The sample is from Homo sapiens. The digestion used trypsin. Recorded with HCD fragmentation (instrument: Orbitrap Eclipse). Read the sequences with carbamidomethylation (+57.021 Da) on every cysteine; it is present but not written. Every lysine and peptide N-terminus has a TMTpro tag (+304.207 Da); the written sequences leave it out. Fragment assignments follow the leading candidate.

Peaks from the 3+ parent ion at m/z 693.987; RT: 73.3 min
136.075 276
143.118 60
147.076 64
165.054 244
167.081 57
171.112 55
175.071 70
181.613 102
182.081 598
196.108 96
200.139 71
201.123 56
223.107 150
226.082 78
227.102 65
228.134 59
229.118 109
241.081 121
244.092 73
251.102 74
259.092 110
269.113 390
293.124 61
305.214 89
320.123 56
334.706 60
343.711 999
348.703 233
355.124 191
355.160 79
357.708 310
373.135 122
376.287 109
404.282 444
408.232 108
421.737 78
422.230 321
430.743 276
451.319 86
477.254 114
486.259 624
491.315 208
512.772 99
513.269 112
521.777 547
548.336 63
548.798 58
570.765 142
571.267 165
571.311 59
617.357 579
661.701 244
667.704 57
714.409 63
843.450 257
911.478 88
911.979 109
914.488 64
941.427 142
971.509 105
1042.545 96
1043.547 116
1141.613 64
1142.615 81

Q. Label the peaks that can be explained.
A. 182.081 y(1) | 269.113 y(2) | 404.282 b(1) | 491.315 b(2) | 548.336 b(3) | 941.427 b(6) | 251.102 y(2)-H2O | 617.357 b(4)-H3PO4 | 714.409 b(5)-H3PO4 | 843.450 b(6)-H3PO4 | 971.509 b(7)-H3PO4 | 1042.545 b(8)-H3PO4 | 1141.613 b(9)-H3PO4 | 376.287 a(1) | 355.124 EEN-H2O internal | 355.160 PEQ internal | 373.135 EEN internal | 136.075 imm(Y) | 305.214 cleaved tag | 1043.547 b(8)-H3PO4 13C | 1142.615 b(9)-H3PO4 13C

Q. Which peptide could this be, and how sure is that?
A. VSGS(ph)PEQAVEENLSSY - confident, 99%

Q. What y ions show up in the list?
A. y1 and y2.